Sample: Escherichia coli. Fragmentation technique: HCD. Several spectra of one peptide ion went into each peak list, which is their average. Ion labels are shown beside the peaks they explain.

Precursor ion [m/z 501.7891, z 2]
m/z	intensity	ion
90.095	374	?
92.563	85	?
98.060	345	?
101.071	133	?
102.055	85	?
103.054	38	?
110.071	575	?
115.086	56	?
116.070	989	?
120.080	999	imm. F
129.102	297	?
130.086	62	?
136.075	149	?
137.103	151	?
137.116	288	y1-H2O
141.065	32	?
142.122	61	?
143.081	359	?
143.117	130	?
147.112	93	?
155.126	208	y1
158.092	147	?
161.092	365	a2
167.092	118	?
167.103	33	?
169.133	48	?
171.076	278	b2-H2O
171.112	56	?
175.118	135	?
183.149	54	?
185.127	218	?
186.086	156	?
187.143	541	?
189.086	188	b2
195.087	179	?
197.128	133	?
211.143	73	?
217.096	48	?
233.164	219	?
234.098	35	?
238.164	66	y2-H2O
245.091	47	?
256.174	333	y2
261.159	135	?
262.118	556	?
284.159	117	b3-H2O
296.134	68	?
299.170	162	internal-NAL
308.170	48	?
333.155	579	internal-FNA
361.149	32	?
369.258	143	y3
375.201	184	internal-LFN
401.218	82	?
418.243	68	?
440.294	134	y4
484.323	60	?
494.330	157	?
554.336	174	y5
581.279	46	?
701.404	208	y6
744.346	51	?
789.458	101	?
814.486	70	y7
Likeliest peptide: STLFNALTK(+8.01)
Certainty: very high
Mods: a heavy SILAC label on K9
Formula: C39[13C]6H75N9[15N]2O14
Explained intensity: 37%
Order taken from the database: S1-T2